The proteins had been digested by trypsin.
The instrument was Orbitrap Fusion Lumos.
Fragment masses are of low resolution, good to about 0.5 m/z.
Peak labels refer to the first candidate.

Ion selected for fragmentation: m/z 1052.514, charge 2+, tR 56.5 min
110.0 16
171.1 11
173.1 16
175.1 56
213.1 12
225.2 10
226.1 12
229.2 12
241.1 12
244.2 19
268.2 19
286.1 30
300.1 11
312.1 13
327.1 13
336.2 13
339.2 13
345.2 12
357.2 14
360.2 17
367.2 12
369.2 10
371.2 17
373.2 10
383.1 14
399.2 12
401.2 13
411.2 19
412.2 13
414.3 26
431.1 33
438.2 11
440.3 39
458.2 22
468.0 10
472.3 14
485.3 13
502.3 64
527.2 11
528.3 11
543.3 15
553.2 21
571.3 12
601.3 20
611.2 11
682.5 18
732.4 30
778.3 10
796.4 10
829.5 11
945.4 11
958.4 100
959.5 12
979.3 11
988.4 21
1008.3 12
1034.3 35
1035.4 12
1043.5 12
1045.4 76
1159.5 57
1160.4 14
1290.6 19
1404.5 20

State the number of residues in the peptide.
A total of 19 residues.

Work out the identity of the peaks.
y1 175.1; y2 360.2; y3 431.1; y4 502.3; y5 601.3; y6 732.4; y8 958.4; y9 1045.4; y10 1159.5; y11 1290.6; y12 1404.5; b2 173.1; b3 286.1; b4 401.2; b5 458.2; b6 571.3; b9 945.4; y3-NH3 414.3; y4-NH3 485.3; b3-H2O 268.2; b4-H2O 383.1; b5-H2O 440.3; b6-H2O 553.2; a4 373.2; a6 543.3; prec-H2O(2+) 1043.5; y8 isotope 959.5; y10 isotope 1160.4

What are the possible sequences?
ATIDGLENMNSPEMVAAK(cam)R (confidence 90%)

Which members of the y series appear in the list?
y1, y2, y3, y4, y5, y6, y8, y9, y10, y11 and y12.